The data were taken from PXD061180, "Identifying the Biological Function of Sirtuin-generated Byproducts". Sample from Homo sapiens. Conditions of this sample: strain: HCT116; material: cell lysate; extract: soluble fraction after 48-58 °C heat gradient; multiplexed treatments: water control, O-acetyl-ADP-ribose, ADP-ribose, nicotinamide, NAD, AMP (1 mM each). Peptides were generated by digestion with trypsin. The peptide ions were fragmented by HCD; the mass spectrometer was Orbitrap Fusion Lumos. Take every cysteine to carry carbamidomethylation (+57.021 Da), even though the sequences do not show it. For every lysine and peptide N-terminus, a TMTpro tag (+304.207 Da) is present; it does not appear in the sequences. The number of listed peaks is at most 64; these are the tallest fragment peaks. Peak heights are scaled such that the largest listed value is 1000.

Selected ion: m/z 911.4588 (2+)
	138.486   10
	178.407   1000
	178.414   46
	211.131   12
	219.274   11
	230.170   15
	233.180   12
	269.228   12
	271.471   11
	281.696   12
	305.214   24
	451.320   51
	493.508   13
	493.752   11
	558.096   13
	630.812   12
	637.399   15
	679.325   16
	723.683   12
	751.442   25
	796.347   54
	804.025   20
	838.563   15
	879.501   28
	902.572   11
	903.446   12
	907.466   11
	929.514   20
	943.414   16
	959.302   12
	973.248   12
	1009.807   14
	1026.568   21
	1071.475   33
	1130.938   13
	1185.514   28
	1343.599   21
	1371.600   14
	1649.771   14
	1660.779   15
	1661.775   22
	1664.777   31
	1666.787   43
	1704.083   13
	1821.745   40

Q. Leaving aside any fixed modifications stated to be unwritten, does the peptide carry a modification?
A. Modifications to report: none.

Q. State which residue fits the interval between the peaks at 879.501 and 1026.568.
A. The observed gap, 147.067, agrees with the residue mass of phenylalanine (F), 147.068.

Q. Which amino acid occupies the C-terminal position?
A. Residue: lysine (K).

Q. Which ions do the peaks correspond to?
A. {"y1 +K": 451.320, "y2 +W": 637.399, "y3 +N": 751.442, "y4 +Q": 879.501, "y5 +F": 1026.568, "b4": 796.347, "b5 +F": 943.414, "b6 +Q": 1071.475, "b7 +N": 1185.514, "b8 +W": 1371.600, "a8": 1343.599, "whole tag": 305.214}

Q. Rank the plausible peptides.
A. SCEDFQNWK
How sure: 0.99
Alternatives: none close

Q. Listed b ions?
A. b4, b5, b6, b7 and b8.

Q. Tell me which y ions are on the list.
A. y1, y2, y3, y4 and y5.

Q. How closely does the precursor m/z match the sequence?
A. Referenced to the computed m/z of 911.4579, the error is +1.0 ppm.

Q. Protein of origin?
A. E3 ubiquitin-protein ligase RNF31 (RNF31, Q96EP0), residues 840 to 848.